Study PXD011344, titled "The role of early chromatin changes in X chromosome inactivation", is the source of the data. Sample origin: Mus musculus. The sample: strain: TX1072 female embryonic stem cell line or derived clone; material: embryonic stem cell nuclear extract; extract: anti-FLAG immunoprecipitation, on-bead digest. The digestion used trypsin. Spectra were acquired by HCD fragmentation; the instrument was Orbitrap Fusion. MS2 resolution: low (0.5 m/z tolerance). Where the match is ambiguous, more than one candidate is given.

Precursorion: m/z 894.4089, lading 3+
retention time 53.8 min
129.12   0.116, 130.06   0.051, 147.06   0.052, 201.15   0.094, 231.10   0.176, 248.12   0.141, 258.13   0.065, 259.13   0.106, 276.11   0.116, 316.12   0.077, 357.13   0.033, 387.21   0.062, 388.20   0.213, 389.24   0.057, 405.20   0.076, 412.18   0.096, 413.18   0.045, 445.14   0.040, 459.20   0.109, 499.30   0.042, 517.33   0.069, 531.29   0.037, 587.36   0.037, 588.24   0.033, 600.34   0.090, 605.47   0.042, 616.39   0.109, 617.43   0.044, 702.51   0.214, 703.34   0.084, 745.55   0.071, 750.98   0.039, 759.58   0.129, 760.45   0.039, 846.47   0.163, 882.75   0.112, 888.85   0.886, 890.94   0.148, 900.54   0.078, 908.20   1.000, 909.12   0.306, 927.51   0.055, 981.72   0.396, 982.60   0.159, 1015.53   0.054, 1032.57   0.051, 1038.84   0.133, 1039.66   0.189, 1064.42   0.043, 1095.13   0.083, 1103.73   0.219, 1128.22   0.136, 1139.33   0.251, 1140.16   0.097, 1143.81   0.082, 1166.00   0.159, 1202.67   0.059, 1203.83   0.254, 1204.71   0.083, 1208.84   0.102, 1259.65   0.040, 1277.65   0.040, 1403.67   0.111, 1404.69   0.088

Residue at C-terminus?
That is lysine (K).

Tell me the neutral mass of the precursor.
Mass (neutral) 2680.205 Da, computed as (m/z − 1.00728) × 3.

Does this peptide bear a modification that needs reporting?
None to report.

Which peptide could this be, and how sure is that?
QFEAEDFPSLNPEYEREPNQNK (very high)

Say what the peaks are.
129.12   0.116 y1-H2O, 130.06   0.051 ?, 147.06   0.052 y1, 201.15   0.094 ?, 231.10   0.176 ?, 248.12   0.141 a2, 258.13   0.065 b2-H2O, 259.13   0.106 b2-NH3, 276.11   0.116 b2, 316.12   0.077 ?, 357.13   0.033 ?, 387.21   0.062 b3-H2O, 388.20   0.213 b3-NH3, 389.24   0.057 ?, 405.20   0.076 b3, 412.18   0.096 ?, 413.18   0.045 ?, 445.14   0.040 ?, 459.20   0.109 b4-NH3, 499.30   0.042 ?, 517.33   0.069 ?, 531.29   0.037 ?, 587.36   0.037 b5-H2O, 588.24   0.033 ?, 600.34   0.090 y5, 605.47   0.042 ?, 616.39   0.109 ?, 617.43   0.044 ?, 702.51   0.214 y11^2, 703.34   0.084 ?, 745.55   0.071 ?, 750.98   0.039 ?, 759.58   0.129 y12^2, 760.45   0.039 ?, 846.47   0.163 ?, 882.75   0.112 ?, 888.85   0.886 prec-H2O^3, 890.94   0.148 ?, 900.54   0.078 ?, 908.20   1.000 y15^2, 909.12   0.306 ?, 927.51   0.055 ?, 981.72   0.396 y16^2, 982.60   0.159 ?, 1015.53   0.054 ?, 1032.57   0.051 b17-H2O^2, 1038.84   0.133 y17^2, 1039.66   0.189 ?, 1064.42   0.043 ?, 1095.13   0.083 ?, 1103.73   0.219 y18^2, 1128.22   0.136 ?, 1139.33   0.251 y19^2, 1140.16   0.097 ?, 1143.81   0.082 ?, 1166.00   0.159 ?, 1202.67   0.059 ?, 1203.83   0.254 y20^2, 1204.71   0.083 ?, 1208.84   0.102 ?, 1259.65   0.040 ?, 1277.65   0.040 ?, 1403.67   0.111 y11, 1404.69   0.088 y11 M+1

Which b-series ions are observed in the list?
b2 and b3.

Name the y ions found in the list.
y1, y5, y11, y12, y15, y16, y17, y18, y19 and y20.

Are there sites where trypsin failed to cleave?
1; cleavage was missed after R16.

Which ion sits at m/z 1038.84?
At m/z 1038.84 the ion is y17^2, which denotes the last 17 residues (DFPSLNPEYEREPNQNK), charge 2+.